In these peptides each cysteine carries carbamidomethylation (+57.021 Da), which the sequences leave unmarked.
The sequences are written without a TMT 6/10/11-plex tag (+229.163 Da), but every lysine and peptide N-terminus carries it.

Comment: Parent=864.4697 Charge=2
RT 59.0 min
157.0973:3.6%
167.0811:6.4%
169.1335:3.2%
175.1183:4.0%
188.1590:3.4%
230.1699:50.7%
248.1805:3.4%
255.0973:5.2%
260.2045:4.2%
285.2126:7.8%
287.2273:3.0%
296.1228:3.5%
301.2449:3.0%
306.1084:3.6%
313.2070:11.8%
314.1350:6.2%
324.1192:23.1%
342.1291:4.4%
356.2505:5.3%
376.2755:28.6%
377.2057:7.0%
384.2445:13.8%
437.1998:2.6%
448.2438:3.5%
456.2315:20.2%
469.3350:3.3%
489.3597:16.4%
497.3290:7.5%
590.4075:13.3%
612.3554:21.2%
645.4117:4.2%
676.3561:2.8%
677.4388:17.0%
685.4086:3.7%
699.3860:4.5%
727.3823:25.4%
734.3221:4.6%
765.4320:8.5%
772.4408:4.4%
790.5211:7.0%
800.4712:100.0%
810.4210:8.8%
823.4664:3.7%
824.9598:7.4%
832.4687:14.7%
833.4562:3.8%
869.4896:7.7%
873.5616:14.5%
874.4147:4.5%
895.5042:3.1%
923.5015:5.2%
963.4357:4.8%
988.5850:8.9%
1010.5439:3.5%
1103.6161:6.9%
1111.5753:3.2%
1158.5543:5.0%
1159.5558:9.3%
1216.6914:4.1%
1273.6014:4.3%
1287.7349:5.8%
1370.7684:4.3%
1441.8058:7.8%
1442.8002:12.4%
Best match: M(+15.99)ALDDM(+15.99)ISTLK
Assignment confidence: 0.99
Modified residues: oxidation on M1 and oxidation on M6
Formula: C68[13C]8H132N14[15N]2O24S2
Precursor error: -0.1 ppm
Share of listed intensity explained: 43%
Cleavages seen: 8 of 10
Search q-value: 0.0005
Stretches of unproven order: L3-D4, D5-M6
Interpreted peaks: 376.2755 is y1; 489.3597 is y2; 590.4075 is y3; 677.4388 is y4; 790.5211 is y5; 377.2057 is b1; 448.2438 is b2; 676.3561 is b4; 873.5616 is y6-CH4SO; 988.5850 is y7-CH4SO; 1103.6161 is y8-CH4SO; 1216.6914 is y9-CH4SO; 1287.7349 is y10-CH4SO; 384.2445 is b2-CH4SO; 497.3290 is b3-CH4SO; 612.3554 is b4-CH4SO; 727.3823 is b5-CH4SO; 874.4147 is b6-CH4SO; 832.4687 is parent-CH4SO++; 230.1699 is cleaved tag

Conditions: Species listed for the study: Homo sapiens and Mus musculus. Recorded for this sample: method: TMT isobaric labelling, high pH reversed-phase fractionation, nanoLC-MS/MS DDA; fraction: fraction 3. The sample was digested using trypsin. Fragmentation: HCD.